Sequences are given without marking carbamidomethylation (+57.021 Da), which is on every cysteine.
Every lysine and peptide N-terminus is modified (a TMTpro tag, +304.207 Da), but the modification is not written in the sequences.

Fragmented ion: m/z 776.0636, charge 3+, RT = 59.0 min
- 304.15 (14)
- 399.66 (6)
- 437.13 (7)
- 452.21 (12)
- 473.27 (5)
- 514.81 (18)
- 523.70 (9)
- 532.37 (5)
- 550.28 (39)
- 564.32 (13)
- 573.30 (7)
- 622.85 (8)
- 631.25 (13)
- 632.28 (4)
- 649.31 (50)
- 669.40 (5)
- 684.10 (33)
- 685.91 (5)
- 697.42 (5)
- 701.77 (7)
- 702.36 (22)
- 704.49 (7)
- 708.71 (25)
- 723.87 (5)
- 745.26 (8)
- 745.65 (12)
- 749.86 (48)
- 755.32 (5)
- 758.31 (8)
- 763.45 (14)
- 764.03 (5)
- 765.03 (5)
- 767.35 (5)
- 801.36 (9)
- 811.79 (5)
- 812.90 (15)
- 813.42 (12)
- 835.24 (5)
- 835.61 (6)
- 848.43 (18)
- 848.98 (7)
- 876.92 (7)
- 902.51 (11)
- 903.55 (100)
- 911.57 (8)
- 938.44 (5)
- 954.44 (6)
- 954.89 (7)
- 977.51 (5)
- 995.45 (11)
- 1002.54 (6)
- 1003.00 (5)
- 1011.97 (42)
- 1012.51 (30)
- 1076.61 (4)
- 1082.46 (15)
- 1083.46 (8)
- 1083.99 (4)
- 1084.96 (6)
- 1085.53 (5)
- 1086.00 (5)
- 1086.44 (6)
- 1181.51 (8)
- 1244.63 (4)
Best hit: GVAHEFTVVSGHVAPDDER
Confidence: 99%
Also possible: none in contention
Formula: C95[13C]7H157N27[15N]2O33
Calculated mass: 2325.1674 Da
Protein: Siroheme synthase (KY5_1339c, A0A291Q4C4)
Taxon: Streptomyces formicae
Neutral mass: 2325.169 Da
Peak annotations: 304.15 (y(2)) | 473.27 (b(6)++) | 523.70 (b(7)++) | 532.37 (b(3)) | 573.30 (b(8)++) | 631.25 (y(5)) | 632.28 (y(5) iso1) | 669.40 (b(4)) | 702.36 (y(6)) | 763.45 (b(12)++) | 801.36 (y(7)) | 812.90 (b(13)++) | 848.43 (b(14)++) | 938.44 (y(8)) | 954.44 (b(16)++) | 995.45 (y(9)) | 1003.00 (b(17)-H2O++) | 1011.97 (b(17)++) | 1076.61 (b(18)++) | 1082.46 (y(10)) | 1083.46 (y(10) iso1) | 1181.51 (y(11)) | 1244.63 (b(9))

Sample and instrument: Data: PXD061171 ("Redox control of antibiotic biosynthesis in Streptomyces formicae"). Sample organism: Streptomyces formicae. Conditions of this sample: material: whole-cell biomass; medium: SFM agar; time: 5 days growth. Cleaved with trypsin. Spectra were acquired by CID fragmentation; the instrument was Orbitrap Eclipse. Fragment m/z values are accurate only to about 0.5.